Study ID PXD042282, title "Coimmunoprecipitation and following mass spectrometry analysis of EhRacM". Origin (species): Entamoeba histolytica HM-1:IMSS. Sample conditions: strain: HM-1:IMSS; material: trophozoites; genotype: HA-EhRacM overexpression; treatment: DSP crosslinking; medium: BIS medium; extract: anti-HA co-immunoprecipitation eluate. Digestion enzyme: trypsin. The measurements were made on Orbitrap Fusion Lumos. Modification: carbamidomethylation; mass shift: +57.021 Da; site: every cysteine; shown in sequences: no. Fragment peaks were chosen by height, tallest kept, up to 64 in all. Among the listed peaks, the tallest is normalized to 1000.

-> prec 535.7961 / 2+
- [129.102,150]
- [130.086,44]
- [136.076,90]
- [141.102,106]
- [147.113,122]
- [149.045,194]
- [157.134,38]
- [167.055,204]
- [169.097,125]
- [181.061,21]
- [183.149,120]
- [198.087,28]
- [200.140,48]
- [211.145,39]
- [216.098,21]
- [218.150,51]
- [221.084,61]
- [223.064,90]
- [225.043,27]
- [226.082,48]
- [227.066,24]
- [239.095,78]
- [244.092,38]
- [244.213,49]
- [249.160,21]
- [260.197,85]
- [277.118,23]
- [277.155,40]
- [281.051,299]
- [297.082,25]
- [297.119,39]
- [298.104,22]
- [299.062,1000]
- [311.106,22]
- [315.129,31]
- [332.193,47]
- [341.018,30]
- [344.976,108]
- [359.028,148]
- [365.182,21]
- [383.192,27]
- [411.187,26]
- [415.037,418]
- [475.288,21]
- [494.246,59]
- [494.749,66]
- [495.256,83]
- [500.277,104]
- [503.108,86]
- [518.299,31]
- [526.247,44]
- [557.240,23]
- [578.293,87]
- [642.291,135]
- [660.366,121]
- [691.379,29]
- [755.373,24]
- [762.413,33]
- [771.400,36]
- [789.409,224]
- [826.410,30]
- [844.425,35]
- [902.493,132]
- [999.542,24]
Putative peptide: APIEGQSQLK
Certainty: secure, 99%
Modified residues: none
Explained intensity: 24%
Backbone bonds with an ion: 7 of 9
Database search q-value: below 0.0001
Order taken from the database: G5-Q6, S7-Q8
Annotated peaks:
- [129.102,150] <y1-18>
- [130.086,44] <y1-17>
- [136.076,90] <unassigned>
- [141.102,106] <a2>
- [147.113,122] <y1>
- [149.045,194] <unassigned>
- [157.134,38] <unassigned>
- [167.055,204] <unassigned>
- [169.097,125] <b2>
- [181.061,21] <unassigned>
- [183.149,120] <unassigned>
- [198.087,28] <unassigned>
- [200.140,48] <unassigned>
- [211.145,39] <unassigned>
- [216.098,21] <unassigned>
- [218.150,51] <unassigned>
- [221.084,61] <unassigned>
- [223.064,90] <unassigned>
- [225.043,27] <unassigned>
- [226.082,48] <unassigned>
- [227.066,24] <unassigned>
- [239.095,78] <unassigned>
- [244.092,38] <unassigned>
- [244.213,49] <unassigned>
- [249.160,21] <unassigned>
- [260.197,85] <y2>
- [277.118,23] <unassigned>
- [277.155,40] <unassigned>
- [281.051,299] <unassigned>
- [297.082,25] <unassigned>
- [297.119,39] <unassigned>
- [298.104,22] <unassigned>
- [299.062,1000] <unassigned>
- [311.106,22] <unassigned>
- [315.129,31] <unassigned>
- [332.193,47] <unassigned>
- [341.018,30] <unassigned>
- [344.976,108] <unassigned>
- [359.028,148] <unassigned>
- [365.182,21] <unassigned>
- [383.192,27] <unassigned>
- [411.187,26] <unassigned>
- [415.037,418] <unassigned>
- [475.288,21] <y4>
- [494.246,59] <unassigned>
- [494.749,66] <unassigned>
- [495.256,83] <unassigned>
- [500.277,104] <y9^2>
- [503.108,86] <unassigned>
- [518.299,31] <unassigned>
- [526.247,44] <unassigned>
- [557.240,23] <unassigned>
- [578.293,87] <b6-18>
- [642.291,135] <unassigned>
- [660.366,121] <y6>
- [691.379,29] <unassigned>
- [755.373,24] <unassigned>
- [762.413,33] <unassigned>
- [771.400,36] <y7-18>
- [789.409,224] <y7>
- [826.410,30] <unassigned>
- [844.425,35] <unassigned>
- [902.493,132] <y8>
- [999.542,24] <y9>
Probably co-isolated: QDAIM[+15.9949]YNAK, charge 2, m/z 535.25; its peaks: 218.150 y2; 244.092 b2; 315.129 b3; 332.193 y3; 495.256 y4; 642.291 y5; 755.373 y6; 826.410 y7